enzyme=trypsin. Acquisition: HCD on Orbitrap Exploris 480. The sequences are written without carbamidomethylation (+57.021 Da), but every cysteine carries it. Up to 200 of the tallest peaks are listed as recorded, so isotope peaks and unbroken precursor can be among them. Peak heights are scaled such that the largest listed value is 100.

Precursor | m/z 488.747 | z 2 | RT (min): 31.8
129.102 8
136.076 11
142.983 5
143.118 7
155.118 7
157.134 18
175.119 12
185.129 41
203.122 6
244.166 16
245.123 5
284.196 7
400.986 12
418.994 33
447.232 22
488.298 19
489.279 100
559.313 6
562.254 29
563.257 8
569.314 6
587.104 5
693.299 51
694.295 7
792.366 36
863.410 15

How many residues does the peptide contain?
9 amino acid residues.

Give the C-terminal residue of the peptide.
R, that is, arginine.

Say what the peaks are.
157.134: a2, 175.119: y1, 185.129: b2, 284.196: b3, 447.232: y4, 562.254: y5, 563.257: y5 13C, 693.299: y6, 792.366: y7, 863.410: y8

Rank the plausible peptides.
LAVMDSQGR, very high, 99%

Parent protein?
Epidermal growth factor receptor kinase substrate 8-like protein 1 (EPS8L1, Q8TE68), residues 62 to 70.